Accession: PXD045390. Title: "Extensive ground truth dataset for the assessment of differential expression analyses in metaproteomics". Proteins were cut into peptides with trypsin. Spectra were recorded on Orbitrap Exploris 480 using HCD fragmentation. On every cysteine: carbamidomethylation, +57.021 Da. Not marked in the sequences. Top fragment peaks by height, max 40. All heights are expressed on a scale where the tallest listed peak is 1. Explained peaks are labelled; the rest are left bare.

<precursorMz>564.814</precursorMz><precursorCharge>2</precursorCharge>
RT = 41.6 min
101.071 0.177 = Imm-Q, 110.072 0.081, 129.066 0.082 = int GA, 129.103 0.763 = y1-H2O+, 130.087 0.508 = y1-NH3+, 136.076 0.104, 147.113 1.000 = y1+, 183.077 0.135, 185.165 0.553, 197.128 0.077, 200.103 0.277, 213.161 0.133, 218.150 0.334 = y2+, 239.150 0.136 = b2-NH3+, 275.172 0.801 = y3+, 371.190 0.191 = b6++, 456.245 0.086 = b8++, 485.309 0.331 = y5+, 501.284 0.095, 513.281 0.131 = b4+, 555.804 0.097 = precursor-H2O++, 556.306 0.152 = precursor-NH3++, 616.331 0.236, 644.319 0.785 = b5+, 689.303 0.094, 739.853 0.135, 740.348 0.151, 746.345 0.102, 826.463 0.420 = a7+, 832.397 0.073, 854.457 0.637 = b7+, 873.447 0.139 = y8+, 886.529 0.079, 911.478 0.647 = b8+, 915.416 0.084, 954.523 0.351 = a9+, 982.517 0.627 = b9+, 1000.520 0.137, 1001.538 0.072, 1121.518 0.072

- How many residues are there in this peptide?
  10 amino acid residues.

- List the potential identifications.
  1. VREQMPIGAK [0.99]

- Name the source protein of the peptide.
  Large ribosomal subunit protein uL5 (rplE, Q1MIC9, Rhizobium johnstonii), residues 85 to 94; the same sequence is also encoded elsewhere (other genes: 1).

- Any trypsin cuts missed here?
  No cut occurred after R2, so the count is 1.

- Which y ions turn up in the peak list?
  y1, y2, y3, y5 and y8.

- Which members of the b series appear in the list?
  b4, b5, b6, b7, b8 and b9.